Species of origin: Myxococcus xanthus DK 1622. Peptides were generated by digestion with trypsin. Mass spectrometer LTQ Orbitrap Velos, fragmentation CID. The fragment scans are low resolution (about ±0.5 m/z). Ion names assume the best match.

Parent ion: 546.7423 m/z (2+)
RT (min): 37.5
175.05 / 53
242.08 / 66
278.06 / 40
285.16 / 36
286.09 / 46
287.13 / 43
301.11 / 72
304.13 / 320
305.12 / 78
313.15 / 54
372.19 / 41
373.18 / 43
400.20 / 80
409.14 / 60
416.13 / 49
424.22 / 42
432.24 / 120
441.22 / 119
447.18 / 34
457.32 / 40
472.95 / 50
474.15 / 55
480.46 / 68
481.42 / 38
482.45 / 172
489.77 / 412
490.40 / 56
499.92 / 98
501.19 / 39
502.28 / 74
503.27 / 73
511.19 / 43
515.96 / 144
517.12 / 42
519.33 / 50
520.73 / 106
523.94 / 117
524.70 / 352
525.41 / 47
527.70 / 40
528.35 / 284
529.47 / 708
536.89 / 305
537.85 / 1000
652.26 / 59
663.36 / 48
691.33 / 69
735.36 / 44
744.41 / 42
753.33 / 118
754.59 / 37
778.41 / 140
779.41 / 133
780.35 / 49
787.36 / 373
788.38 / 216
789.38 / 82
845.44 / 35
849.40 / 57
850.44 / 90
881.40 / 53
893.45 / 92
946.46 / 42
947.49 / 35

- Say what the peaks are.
  278.06 y(2) +MK; 409.14 y(3) +M; 652.26 y(5) +NE; 753.33 y(6) +T; 881.40 y(7) +Q; 489.77 y(8)++ +P; 441.22 b(4); 946.46 b(8); 735.36 y(6)-H2O; 432.24 y(7)-H2O++; 424.22 b(4)-NH3; 537.85 parent-H2O++

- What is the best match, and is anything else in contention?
  NPQTNEMMK
Probability: 99%

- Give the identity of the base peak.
  Peak at m/z 537.85, assigned parent-H2O++: the whole peptide after loss of water.

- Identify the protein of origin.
  DNA-binding protein HU (hup, Q1DCD2), residues 62 to 70.

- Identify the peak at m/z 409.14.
  The peak at m/z 409.14 comes from y(3), that is, the last 3 residues (MMK), charge 1+.